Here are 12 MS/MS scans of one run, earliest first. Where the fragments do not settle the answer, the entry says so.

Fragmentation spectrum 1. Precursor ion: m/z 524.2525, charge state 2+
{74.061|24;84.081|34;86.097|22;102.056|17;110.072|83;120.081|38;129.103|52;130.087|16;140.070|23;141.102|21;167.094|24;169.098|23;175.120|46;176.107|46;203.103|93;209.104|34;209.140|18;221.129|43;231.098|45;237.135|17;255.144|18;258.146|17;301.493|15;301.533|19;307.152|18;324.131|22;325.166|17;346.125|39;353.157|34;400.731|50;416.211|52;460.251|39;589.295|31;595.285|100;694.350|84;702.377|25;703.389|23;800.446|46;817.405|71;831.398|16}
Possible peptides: {"GGTHVSGFER with an M+1 precursor": "uncertain"}
Precursor neutral mass: 1046.490 Da (M+1 peak)
Fragment ions:
595.285  y5
694.350  y6
110.072  immonium H
416.211  y7²⁺
175.120  y1
120.081  immonium F
353.157  b4
74.061  immonium T
102.056  immonium E
831.398  y7

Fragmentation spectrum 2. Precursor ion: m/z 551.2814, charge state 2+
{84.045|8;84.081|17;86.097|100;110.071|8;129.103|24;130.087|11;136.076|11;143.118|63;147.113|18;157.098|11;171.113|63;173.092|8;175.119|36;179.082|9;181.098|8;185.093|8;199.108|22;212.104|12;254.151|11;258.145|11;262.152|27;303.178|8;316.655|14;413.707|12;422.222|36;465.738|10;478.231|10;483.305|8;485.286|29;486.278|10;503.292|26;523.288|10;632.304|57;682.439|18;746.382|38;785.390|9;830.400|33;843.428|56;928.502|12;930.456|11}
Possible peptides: {"ASLPTPSADSR": "uncertain"}
Precursor neutral mass: 1100.548 Da
Fragment ions:
86.097  immonium L/I
632.304  y6
175.119  y1
830.400  y8
262.152  y2
316.655  y6²⁺
254.151  b3-H2O

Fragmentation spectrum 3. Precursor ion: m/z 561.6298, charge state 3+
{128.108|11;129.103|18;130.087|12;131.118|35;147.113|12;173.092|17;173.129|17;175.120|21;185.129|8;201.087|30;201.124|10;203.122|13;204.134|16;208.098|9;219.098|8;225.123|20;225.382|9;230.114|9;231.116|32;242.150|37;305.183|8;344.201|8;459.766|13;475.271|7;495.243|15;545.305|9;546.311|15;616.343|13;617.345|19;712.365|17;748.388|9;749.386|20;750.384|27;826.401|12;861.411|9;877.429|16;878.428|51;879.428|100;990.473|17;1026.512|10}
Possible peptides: {"VTTQNLTVH(+57.02)AVDAEK": "outside chance", "VTTQNLTVHAVDAE(+57.02)K": "outside chance", "VTTQNLTVHAVD(+57.02)AEK": "outside chance"}
Precursor neutral mass: 1681.868 Da
Fragment ions for the first candidate:
129.103  y1-H2O
173.129  a2
826.401  y7
147.113  y1
130.087  y1-NH3
201.124  b2
1026.512  y9

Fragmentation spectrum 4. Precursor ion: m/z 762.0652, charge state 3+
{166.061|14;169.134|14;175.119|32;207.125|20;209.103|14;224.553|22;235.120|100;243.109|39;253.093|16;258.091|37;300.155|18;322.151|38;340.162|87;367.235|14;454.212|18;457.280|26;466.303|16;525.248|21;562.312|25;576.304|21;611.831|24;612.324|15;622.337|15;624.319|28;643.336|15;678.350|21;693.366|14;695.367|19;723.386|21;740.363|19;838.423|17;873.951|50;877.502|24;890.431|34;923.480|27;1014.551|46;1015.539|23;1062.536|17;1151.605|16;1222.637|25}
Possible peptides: {"(+57.02)-IGSVAHAALHHAPC(+57.02)PVAVVPHS": "uncertain", "IGSVAH(+57.02)AALHHAPC(+57.02)PVAVVPHS": "outside chance"}
Precursor neutral mass: 2283.174 Da
Fragment ions for the first candidate:
235.120  PH internal
340.162  y3
873.951  b17²⁺
1014.551  b10
243.109  y2
322.151  y3-H2O
258.091  PC(+57.02) internal
624.319  PC(+57.02)PVAV internal
923.480  b18²⁺
1222.637  b12
611.831  b12²⁺
877.502  b9
525.248  PC(+57.02)PVA internal
576.304  b11²⁺
207.125  PH-CO internal
740.363  b14²⁺
454.212  PC(+57.02)PV internal
1062.536  y10
838.423  b16²⁺
466.303  PVAVV internal
1151.605  b11
622.337  b6
209.103  AH internal
367.235  PVAV internal
693.366  b7

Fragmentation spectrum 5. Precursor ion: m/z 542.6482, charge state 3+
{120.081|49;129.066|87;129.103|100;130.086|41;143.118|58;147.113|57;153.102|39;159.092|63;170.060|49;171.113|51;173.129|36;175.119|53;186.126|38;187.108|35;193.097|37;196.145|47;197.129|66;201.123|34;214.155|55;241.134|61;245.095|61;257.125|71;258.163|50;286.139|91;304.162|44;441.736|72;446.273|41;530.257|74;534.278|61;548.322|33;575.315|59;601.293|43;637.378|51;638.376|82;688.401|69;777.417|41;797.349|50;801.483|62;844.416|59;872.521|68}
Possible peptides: {"GAQLGLDVALIEK(+57.02)NK": "favoured"}
Precursor neutral mass: 1624.923 Da
Fragment ions:
129.103  y1-H2O
286.139  GLD internal
129.066  b2
257.125  b3
688.401  y5
872.521  y7
801.483  y6
575.315  y4
147.113  y1
446.273  y3
130.086  y1-NH3

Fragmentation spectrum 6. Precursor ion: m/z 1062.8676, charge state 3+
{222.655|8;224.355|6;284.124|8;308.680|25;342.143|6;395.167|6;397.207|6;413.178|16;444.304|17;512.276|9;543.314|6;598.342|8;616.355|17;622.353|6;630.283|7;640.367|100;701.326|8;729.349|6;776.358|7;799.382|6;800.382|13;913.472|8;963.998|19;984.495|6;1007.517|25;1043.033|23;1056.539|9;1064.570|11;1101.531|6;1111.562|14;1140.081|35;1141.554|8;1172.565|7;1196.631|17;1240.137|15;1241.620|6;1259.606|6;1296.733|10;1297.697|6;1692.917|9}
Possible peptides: {"FSGGTSGLSIGHASPEAASGGTIALVEDGDRIR with an M+1 precursor": "probable"}
Molecular formula: C134H217N41O49; Precursor neutral mass: 3185.581 Da (M+1 peak)
Fragment ions:
1140.081  y23²⁺
1007.517  y20²⁺
308.680  y5²⁺
1043.033  y21²⁺
963.998  y19²⁺
444.304  y3
616.355  y5
1196.631  y24²⁺
1240.137  y25²⁺
1111.562  y22²⁺
1056.539  parent-H2O³⁺
598.342  y5-H2O
222.655  y3²⁺
1172.565  b13
776.358  b9-H2O
984.495  y31³⁺
1101.531  b12
1259.606  b14

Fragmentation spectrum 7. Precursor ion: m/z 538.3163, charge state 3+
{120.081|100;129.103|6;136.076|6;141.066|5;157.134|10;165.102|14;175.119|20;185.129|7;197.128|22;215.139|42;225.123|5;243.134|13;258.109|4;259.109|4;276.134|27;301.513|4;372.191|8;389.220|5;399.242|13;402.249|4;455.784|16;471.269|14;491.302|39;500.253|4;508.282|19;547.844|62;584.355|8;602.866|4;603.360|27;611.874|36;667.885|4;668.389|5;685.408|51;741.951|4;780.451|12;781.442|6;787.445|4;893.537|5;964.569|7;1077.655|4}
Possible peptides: {"ELFQLALGRLPQAR with an M+1 precursor": "secure"}
Molecular formula: C73H122N22O19; Precursor neutral mass: 1611.927 Da (M+1 peak)
Fragment ions:
120.081  immonium F
547.844  y10²⁺
685.408  y12²⁺
215.139  a2
491.302  y9²⁺
611.874  y11²⁺
603.360  y11-NH3²⁺
276.134  FQ internal
175.119  y1
455.784  y8²⁺
471.269  y4
243.134  b2
399.242  y7²⁺
780.451  y7-NH3
157.134  LA-CO internal
372.191  b3-H2O
584.355  y5
964.569  y9-NH3
185.129  LA internal
389.220  LFQ internal
893.537  y8-NH3
225.123  b2-H2O
500.253  b4-H2O
741.951  y13²⁺
1077.655  y10-NH3

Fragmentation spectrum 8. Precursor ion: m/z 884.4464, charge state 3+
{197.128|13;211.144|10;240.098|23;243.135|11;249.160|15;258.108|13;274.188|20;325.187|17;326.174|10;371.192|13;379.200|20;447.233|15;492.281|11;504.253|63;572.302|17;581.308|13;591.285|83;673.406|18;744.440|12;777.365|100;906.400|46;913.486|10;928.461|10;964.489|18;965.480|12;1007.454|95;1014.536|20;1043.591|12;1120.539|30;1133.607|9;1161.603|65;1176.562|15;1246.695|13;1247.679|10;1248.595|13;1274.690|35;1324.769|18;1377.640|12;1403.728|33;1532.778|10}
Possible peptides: no reliable match
Precursor neutral mass: 2650.317 Da

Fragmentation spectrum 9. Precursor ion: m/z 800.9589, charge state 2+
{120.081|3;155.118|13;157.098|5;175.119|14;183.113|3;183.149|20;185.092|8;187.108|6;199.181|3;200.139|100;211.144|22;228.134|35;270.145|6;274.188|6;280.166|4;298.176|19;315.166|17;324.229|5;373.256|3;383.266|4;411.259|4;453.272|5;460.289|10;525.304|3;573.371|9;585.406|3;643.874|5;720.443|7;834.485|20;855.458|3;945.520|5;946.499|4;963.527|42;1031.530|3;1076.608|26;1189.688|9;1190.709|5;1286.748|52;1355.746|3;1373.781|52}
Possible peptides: {"(+57.02)-AVSPLIENFLSVVR": "favoured"}
Precursor neutral mass: 1599.903 Da
Fragment ions:
200.139  a2
1286.748  y11
1373.781  y12
963.527  y8
228.134  b2
1076.608  y9
211.144  PL internal
834.485  y7
183.149  PL-CO internal
298.176  SPL internal
315.166  b3
175.119  y1
460.289  y4
573.371  y5
1189.688  y10
185.092  SP internal
720.443  y6
187.108  VS internal
274.188  y2
324.229  PLI internal
453.272  PLIE internal
643.874  y11²⁺
157.098  SP-CO internal
945.520  y8-H2O
946.499  y8-NH3
411.259  SPLI internal
280.166  SPL-H2O internal
525.304  b5
373.256  y3
120.081  immonium F

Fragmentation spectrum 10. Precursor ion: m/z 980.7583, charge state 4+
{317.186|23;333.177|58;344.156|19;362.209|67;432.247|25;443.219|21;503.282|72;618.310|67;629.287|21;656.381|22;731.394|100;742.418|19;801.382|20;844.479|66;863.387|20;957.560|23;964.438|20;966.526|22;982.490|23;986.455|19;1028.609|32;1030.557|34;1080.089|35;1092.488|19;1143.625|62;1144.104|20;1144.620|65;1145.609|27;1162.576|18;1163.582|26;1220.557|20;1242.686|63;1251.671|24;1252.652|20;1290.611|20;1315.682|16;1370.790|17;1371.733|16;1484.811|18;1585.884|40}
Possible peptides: {"VVYAN(+0.98)AKQDATQQSQQVETMITNKVDALILDAVDAK": "favoured", "VVYANAKQ(+0.98)DATQQSQQVETMITNKVDALILDAVDAK": "outside chance"}
Precursor neutral mass: 3919.004 Da
Fragment ions for the first candidate:
731.394  y7
503.282  y5
362.209  b3
618.310  y6
844.479  y8
1144.620  y11 iso1
1242.686  y12
1143.625  y11
333.177  y3
1585.884  y15
1080.089  y20²⁺
1030.557  y19²⁺
1028.609  y10
1163.582  b32³⁺
432.247  y4
1251.671  y23²⁺
957.560  y9
1144.104  y21²⁺
344.156  QQS internal
1162.576  b11
1484.811  y14
1370.790  y13
1315.682  y24²⁺

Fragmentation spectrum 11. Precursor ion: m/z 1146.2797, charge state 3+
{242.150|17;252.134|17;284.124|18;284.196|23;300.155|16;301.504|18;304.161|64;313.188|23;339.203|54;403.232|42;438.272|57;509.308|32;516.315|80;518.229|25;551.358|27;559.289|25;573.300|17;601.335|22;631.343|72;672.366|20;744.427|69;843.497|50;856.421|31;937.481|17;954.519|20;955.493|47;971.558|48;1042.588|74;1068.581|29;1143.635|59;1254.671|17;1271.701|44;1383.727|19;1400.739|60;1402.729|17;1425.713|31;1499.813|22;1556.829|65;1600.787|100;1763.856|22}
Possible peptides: {"SMLGEPQLVILDEPTAALGVEQTAQVLDLVER with an M+2 precursor": "secure"}
Molecular formula: C150H252N38O51S; Precursor neutral mass: 3435.817 Da (M+2 peak)
Fragment ions:
516.315  y4
1042.588  y9
631.343  y5
744.427  y6
1556.829  y14
304.161  y2
1400.739  y12
1143.635  y10
438.272  PQLV internal
339.203  PQL internal
843.497  y7
971.558  y8
955.493  b9
1271.701  y11
403.232  y3
856.421  b8
1425.713  b13
1068.581  b10
551.358  PQLVI internal
518.229  b5
313.188  AALG internal
1499.813  y13
954.519  y8-NH3
1383.727  y12-NH3
284.124  GEP internal
1254.671  y11-NH3
242.150  QL internal
937.481  b9-H2O
300.155  LGE internal

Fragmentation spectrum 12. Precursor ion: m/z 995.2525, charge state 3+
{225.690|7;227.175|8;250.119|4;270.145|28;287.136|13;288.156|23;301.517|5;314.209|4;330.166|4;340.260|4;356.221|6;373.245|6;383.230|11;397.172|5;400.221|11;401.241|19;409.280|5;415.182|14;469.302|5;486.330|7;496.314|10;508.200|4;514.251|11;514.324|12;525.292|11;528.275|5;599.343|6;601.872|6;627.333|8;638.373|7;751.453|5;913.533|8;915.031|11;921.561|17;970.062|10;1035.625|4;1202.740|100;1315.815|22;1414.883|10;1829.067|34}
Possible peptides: {"SSLLLLTNALQPSTEVLPALGLLLHNVR with an M+1 precursor": "probable"}
Molecular formula: C135H232N36O39; Precursor neutral mass: 2982.736 Da (M+1 peak)
Fragment ions:
1202.740  y11
1829.067  y17
270.145  b3-H2O
288.156  b3
1315.815  y12
401.241  b4
921.561  y8
415.182  PSTE internal
287.136  TNA internal
514.324  b5
915.031  y17²⁺
525.292  y4
383.230  b4-H2O
514.251  PSTEV internal
400.221  LTNA internal
970.062  y18-H2O²⁺
496.314  b5-H2O
1414.883  y13
913.533  b9
227.175  LL internal
627.333  PSTEVL internal
638.373  y5
486.330  a5
373.245  a4
601.872  y11²⁺
751.453  y6
314.209  SLL internal
340.260  LLL internal
1035.625  y19²⁺
330.166  TEV internal

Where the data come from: Source species: Streptomyces peucetius subsp. caesius. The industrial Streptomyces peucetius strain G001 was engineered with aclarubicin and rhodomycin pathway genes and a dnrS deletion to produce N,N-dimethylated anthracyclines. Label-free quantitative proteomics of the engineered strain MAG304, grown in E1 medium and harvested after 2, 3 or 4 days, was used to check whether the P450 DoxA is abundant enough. The proteins underwent trypsin digestion. Peptides were fragmented with HCD and the spectra were recorded on Q Exactive HF.